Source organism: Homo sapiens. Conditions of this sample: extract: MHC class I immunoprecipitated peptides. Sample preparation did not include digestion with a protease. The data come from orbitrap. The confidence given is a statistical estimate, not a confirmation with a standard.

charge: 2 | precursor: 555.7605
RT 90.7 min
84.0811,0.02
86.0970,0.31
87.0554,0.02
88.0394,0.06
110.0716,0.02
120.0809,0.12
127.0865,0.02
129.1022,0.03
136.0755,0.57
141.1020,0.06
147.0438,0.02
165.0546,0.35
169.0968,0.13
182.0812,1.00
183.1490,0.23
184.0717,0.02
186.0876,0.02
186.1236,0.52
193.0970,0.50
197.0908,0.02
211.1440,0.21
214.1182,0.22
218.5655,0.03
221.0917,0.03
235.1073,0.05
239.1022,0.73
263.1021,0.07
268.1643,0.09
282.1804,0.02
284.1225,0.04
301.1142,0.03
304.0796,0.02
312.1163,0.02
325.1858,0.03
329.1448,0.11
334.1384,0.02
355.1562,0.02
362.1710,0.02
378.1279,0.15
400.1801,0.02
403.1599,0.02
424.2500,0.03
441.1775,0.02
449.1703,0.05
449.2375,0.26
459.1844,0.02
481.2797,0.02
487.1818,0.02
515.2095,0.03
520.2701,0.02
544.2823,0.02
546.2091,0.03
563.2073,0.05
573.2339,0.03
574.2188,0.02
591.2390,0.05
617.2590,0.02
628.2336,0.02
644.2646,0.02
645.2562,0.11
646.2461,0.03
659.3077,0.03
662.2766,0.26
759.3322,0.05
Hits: {"NVDFDAPLGY": "99%"}
PTMs: none
Formula: C51H71N11O17
Theoretical neutral mass: 1109.5029 Da
Error: +3.2 ppm
Bond coverage: 7 of 9
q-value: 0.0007
From protein: Ubiquitin recognition factor in ER-associated degradation protein 1 (UFD1, Q92890)
Location: 188-197
Residues the ladder does not order: N1-V2, F4-D5
Fragment matches: 182.0812 (y1), 239.1022 (y2), 449.2375 (y4), 520.2701 (y5), 214.1182 (b2), 329.1448 (b3), 591.2390 (b5), 662.2766 (b6), 759.3322 (b7), 221.0917 (y2-H2O), 197.0908 (b2-NH3), 312.1163 (b3-NH3), 459.1844 (b4-NH3), 573.2339 (b5-H2O), 574.2188 (b5-NH3), 644.2646 (b6-H2O), 645.2562 (b6-NH3), 87.0554 (a1), 186.1236 (a2), 141.1020 (int(AP-CO)), 169.0968 (int(AP)), 183.1490 (int(PL-CO)), 211.1440 (int(PL)), 235.1073 (int(DF-CO)), 263.1021 (int(DF)), 268.1643 (int(PLG)), 282.1804 (int(APL)), 284.1225 (int(DAP)), 334.1384 (int(FDA)), 362.1710 (int(VDF)), 378.1279 (int(DFD)), 86.0970 (L/I immonium), 88.0394 (D immonium), 120.0809 (F immonium), 136.0755 (Y immonium)